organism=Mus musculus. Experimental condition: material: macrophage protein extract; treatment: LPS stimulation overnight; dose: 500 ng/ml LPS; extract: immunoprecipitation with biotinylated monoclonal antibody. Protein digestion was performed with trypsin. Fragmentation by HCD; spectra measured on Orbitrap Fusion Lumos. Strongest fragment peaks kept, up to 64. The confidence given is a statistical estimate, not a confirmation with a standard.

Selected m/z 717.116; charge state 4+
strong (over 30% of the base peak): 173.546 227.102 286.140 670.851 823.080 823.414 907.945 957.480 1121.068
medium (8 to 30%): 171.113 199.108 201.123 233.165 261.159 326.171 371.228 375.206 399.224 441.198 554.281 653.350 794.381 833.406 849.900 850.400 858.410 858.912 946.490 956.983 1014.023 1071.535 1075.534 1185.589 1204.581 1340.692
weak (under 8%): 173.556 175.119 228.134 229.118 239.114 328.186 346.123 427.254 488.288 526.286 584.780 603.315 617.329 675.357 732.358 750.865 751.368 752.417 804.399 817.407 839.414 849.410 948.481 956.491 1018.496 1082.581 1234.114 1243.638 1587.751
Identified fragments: 171.113: b2, 175.119: y1, 199.108: int(PE-CO), 201.123: int(LD-CO), 227.102: int(PE), 228.134: int(VQ), 229.118: int(LD), 286.140: b3, 326.171: int(DIP), 328.186: int(VDL), 371.228: a4, 399.224: b4, 427.254: int(VDLV), 441.198: int(PEVD), 554.281: int(PEVDL), 653.350: int(PEVDLV), 670.851: y11^2+, 675.357: y5, 750.865: y12^2+, 751.368: y12^2+ isotope, 794.381: y13^2+, 804.399: y6, 823.080: y21^3+, 823.414: y21^3+ isotope, 839.414: b8, 849.410: y14-H2O^2+, 849.900: y14-NH3^2+, 850.400: y14-NH3^2+ isotope, 858.410: y14^2+, 858.912: y14^2+ isotope, 907.945: y15^2+, 948.481: y16-H2O^2+, 957.480: y16^2+, 1014.023: y17^2+, 1018.496: y8, 1071.535: y18^2+, 1121.068: y19^2+, 1185.589: y20^2+, 1234.114: y21^2+, 1243.638: y10, 1340.692: y11, 1587.751: y13
Likeliest peptide: GLDIPEVDLVVQSC(+57.02)PPKDVESYIHR
Estimated probability: 99%
Lower-ranked matches: n/a
Modifications: carbamidomethylation on C14
Formula: C126H201N33O41S
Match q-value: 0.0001
Protein match: Nucleolar RNA helicase 2 (Ddx21, Q9JIK5)
Protein's organism: Mus musculus